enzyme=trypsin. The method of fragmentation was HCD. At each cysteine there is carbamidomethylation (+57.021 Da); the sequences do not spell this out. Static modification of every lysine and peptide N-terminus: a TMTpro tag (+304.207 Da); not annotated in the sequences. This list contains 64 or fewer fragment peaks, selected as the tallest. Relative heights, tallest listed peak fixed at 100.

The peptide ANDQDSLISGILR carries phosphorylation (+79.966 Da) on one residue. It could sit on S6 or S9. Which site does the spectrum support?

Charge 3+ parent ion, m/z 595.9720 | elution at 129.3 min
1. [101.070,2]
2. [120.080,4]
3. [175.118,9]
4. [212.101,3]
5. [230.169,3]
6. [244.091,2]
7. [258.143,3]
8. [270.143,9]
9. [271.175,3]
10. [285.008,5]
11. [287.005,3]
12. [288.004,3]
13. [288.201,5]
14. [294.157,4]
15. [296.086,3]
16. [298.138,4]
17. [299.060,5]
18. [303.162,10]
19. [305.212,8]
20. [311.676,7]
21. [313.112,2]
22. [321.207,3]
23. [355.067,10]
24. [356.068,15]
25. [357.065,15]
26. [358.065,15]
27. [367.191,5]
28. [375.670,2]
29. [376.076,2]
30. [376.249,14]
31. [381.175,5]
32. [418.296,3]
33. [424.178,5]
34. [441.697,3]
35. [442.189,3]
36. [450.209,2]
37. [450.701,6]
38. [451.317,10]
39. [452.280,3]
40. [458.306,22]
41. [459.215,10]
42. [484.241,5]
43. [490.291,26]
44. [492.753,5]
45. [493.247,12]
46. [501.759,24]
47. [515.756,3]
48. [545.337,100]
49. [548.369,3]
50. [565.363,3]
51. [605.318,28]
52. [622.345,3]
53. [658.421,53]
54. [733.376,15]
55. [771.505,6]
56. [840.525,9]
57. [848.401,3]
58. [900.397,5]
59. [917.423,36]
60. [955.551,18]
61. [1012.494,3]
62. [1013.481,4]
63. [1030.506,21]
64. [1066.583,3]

The modification resides on S6; written in full, ANDQDS[+79.9663]LISGILR. Localization to S6 is in line with y5 at 545.337, y6 at 658.421 and y7 at 771.505; localization to S9 is not.

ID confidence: 0.99
Peak assignments:
101.070,immonium Q
175.118,y1
244.091,int(DQ)
258.143,int(ISG)
271.175,y2-17
288.201,y2
305.212,cleaved tag
376.249,b1
458.306,y4
490.291,b2
545.337,y5
605.318,b3
658.421,y6
733.376,b4
771.505,y7
840.525,y8-98
848.401,b5
917.423,b6-98
955.551,y9-98
1030.506,b7-98